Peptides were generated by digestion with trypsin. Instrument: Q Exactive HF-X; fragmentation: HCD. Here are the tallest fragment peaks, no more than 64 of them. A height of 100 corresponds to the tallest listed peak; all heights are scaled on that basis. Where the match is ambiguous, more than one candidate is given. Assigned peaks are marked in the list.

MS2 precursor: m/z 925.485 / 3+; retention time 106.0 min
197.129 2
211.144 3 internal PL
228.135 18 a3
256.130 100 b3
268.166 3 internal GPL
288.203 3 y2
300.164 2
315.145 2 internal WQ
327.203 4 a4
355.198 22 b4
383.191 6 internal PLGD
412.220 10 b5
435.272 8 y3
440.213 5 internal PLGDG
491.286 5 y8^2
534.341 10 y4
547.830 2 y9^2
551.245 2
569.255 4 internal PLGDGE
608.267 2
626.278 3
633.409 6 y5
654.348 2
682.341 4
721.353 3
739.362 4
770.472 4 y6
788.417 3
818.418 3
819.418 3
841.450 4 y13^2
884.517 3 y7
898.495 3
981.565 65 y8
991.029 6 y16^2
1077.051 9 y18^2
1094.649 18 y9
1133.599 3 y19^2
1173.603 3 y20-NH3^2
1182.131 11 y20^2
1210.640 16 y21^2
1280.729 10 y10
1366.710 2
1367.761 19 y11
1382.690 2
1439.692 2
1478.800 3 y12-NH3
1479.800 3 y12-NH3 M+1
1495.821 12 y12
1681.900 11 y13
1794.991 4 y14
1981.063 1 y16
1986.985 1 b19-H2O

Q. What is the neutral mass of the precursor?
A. Take the m/z, subtract 1.00728, multiply what remains by 3, and you get 2773.433 Da.

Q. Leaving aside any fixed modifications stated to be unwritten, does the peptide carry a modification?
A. Yes: acetylation on the N-terminus.

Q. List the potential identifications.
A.
* [Acetyl]-AAAVGPLGDGELWQSWLPNHVVFLR (confident)

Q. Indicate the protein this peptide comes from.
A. Nuclear pore complex protein Nup88 (Nup88, Q8CEC0), residues 2 to 26 (not unique: other genes encoding it, 1).

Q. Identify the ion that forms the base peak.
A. The peak at m/z 256.130 is assigned to b3, which represents the first 3 residues (AAA), charge 1+.

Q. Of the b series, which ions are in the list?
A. b3, b4 and b5.